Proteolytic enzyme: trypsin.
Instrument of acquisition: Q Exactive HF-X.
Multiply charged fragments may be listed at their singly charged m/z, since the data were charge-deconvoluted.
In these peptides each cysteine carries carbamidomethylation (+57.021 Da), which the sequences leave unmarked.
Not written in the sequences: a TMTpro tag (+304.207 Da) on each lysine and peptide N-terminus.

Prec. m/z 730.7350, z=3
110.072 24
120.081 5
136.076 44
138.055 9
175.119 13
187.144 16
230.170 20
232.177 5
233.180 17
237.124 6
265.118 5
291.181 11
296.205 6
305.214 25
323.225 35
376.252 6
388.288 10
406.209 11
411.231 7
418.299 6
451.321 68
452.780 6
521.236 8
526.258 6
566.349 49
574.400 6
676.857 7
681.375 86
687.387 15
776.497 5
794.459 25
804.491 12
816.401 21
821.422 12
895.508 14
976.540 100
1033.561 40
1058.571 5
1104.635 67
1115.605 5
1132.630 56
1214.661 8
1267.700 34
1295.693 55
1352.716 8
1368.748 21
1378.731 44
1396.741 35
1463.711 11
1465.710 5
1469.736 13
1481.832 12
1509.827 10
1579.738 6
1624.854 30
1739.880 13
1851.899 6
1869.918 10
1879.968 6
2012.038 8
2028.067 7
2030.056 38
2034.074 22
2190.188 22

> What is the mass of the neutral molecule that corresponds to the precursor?
The m/z less the proton mass (1.00728), all multiplied by 3, is 2189.183 Da.

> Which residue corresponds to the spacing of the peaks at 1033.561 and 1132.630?
Here the gap is 99.069, a match for valine (V) with its residue mass of 99.068.

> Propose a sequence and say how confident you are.
LRTEGDGVYTLN[+0.9840]DK
How sure: secure

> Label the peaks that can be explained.
451.321 [y1]; 566.349 [y2]; 681.375 [y3]; 794.459 [y4]; 895.508 [y5]; 1058.571 [y6]; 1214.661 [y8]; 418.299 [b1]; 574.400 [b2]; 804.491 [b4]; 976.540 [b6]; 1033.561 [b7]; 1132.630 [b8]; 1295.693 [b9]; 1396.741 [b10]; 1509.827 [b11]; 1624.854 [b12]; 1739.880 [b13]; 1115.605 [b8-NH3]; 1378.731 [b10-H2O]; 776.497 [a4]; 1104.635 [a8]; 1267.700 [a9]; 1368.748 [a10]; 1481.832 [a11]; 2190.188 [parent]; 237.124 [int(YT-CO)]; 265.118 [int(YT)]; 136.076 [imm. Y]; 305.214 [intact tag]

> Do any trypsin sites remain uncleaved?
1 left uncut: after R2.

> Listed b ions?
b1, b2, b4, b6, b7, b8, b9, b10, b11, b12 and b13.

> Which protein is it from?
Haptoglobin (HP, P00738), residues 58 to 71; number of other genes with the same peptide: 1.

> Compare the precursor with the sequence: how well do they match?
We calculate m/z 730.7348, so the error is +0.3 ppm.